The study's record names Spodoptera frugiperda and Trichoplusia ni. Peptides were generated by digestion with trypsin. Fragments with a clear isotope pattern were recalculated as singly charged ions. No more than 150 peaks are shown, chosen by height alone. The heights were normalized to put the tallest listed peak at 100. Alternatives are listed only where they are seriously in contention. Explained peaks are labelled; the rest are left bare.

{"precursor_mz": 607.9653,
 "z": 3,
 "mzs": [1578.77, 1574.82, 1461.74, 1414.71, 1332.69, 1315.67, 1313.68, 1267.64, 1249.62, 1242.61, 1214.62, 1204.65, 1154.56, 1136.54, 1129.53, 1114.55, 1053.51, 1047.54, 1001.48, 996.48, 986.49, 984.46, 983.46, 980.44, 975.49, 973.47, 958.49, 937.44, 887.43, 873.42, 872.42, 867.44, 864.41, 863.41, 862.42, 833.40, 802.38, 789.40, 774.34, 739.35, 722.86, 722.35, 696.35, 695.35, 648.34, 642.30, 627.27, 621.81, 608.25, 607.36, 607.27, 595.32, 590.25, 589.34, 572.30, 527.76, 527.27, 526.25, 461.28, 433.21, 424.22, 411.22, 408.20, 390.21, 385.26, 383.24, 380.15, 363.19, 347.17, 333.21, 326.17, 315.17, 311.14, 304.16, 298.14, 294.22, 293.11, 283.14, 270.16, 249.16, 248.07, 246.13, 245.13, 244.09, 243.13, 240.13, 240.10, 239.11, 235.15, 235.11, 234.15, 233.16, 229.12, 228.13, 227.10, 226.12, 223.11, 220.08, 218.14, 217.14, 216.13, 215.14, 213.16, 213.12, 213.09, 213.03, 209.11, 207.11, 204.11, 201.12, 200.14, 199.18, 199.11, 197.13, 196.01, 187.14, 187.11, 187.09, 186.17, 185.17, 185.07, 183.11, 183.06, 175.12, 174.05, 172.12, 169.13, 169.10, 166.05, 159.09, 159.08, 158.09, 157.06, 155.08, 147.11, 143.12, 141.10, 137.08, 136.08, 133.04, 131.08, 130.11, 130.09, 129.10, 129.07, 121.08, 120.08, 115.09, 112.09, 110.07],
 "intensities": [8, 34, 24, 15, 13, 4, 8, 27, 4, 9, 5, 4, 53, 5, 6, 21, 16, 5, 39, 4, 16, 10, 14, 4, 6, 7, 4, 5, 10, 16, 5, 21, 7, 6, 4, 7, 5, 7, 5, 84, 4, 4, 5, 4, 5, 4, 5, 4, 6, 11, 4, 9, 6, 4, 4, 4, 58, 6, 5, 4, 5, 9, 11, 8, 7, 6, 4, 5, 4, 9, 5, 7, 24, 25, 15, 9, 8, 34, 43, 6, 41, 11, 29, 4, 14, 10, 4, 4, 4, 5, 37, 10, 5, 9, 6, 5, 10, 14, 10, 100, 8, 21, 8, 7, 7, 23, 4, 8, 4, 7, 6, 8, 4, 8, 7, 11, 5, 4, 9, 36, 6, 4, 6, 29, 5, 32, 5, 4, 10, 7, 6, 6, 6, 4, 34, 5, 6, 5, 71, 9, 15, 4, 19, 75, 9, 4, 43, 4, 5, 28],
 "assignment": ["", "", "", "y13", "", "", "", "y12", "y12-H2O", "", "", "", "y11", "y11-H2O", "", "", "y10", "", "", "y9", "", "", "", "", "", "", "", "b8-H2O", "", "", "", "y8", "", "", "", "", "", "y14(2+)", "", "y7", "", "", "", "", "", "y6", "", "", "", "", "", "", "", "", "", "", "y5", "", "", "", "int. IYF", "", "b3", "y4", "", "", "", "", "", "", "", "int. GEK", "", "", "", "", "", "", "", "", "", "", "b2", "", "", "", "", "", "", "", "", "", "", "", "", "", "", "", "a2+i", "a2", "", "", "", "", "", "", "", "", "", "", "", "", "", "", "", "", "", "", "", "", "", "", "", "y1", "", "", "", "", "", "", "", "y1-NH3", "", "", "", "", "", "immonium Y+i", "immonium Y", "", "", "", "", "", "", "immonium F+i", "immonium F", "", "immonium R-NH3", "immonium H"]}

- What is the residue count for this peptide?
  16 amino acid residues.

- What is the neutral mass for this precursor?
  1820.874 Da, i.e. (m/z − 1.00728) × 3.

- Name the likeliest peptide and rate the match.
  MIYFLTGEKPDHASGR
Assignment confidence: 90%
Alternative assignments: -

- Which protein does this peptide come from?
  SFRICE_005647 (SFRICE_005647, A0A2H1WWU6, Spodoptera frugiperda), residues 230 to 245 (not unique: other genes encoding it, 1).

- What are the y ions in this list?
  y1, y4, y5, y6, y7, y8, y9, y10, y11, y12, y13 and y14.

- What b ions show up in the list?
  b2 and b3.

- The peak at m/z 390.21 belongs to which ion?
  The signal at m/z 390.21 is annotated y4: the last 4 residues (ASGR), charge 1+.